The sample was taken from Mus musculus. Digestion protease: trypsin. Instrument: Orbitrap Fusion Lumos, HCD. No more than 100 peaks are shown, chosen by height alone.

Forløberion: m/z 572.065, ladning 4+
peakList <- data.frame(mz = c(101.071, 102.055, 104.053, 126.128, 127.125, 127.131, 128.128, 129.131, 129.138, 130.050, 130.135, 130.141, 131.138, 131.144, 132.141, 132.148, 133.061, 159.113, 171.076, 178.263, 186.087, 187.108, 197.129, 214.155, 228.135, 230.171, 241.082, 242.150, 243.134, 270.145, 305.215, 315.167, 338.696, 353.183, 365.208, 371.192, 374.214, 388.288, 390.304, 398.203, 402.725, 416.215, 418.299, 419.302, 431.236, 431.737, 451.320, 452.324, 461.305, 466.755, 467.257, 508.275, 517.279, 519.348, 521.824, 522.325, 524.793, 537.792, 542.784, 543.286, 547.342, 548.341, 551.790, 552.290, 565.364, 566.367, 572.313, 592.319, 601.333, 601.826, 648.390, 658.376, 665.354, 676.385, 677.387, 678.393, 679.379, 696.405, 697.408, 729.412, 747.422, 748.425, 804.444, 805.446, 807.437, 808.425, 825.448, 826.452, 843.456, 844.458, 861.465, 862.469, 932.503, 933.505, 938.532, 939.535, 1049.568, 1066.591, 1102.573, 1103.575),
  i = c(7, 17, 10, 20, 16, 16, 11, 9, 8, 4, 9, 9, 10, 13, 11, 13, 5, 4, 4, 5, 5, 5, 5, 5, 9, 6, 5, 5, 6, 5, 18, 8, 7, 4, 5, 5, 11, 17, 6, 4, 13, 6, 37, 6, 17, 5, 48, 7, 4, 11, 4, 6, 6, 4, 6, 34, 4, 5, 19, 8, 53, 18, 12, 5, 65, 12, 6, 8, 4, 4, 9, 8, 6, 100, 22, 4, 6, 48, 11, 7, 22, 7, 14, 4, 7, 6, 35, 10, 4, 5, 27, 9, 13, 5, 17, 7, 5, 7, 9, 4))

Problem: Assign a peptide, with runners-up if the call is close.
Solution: {"(+304.21)-LEEAGGATSVQIEMNK(+304.21)": "99%"}

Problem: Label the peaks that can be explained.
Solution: y1+ +K(+304.21) (451.320), y2+ +N (565.364), y3+ +M (696.405), y4+ +E (825.448), y5+ +I (938.532), y6+ +Q (1066.591), b1+ +(+304.21)-L (418.299), b2+ +E (547.342), b3+ +E (676.385), b4+ +A (747.422), b5+ +G (804.444), b6+ +G (861.465), b7+ +A (932.503), y3-H2O+ (678.393), y3-NH3+ (679.379), y4-H2O+ (807.437), y4-NH3+ (808.425), y6-NH3+ (1049.568), y6-H2O++ (524.793), b3-H2O+ (658.376), b4-H2O+ (729.412), b6-H2O+ (843.456), b9-H2O+ (1102.573), a1+ (390.304), a2+ (519.348), a3+ (648.390), internal SV-CO (159.113), internal AGG (186.087), internal SV (187.108), internal QI-CO (214.155), internal VQ (228.135), internal QI (242.150), internal IE (243.134), internal SVQ (315.167), internal QIE-H2O (353.183), internal QIE (371.192), internal TSVQ (416.215), immonium Q (101.071), immonium E (102.055), immonium M (104.053), tag ion (305.215), reporter ion (126.128), reporter ion (127.125), reporter ion (127.131), reporter ion (128.128), reporter ion (129.131), reporter ion (129.138), reporter ion (130.135), reporter ion (130.141), reporter ion (131.138), reporter ion (131.144), reporter ion (132.141), reporter ion (132.148), b1+ iso1 (419.302), y1+ iso1 (452.324), b2+ iso1 (548.341), y2+ iso1 (566.367), b3+ iso1 (677.387), y3+ iso1 (697.408), b4+ iso1 (748.425), b5+ iso1 (805.446), y4+ iso1 (826.452), b6-H2O+ iso1 (844.458), b6+ iso1 (862.469), b7+ iso1 (933.505), y5+ iso1 (939.535), b9-H2O+ iso1 (1103.575)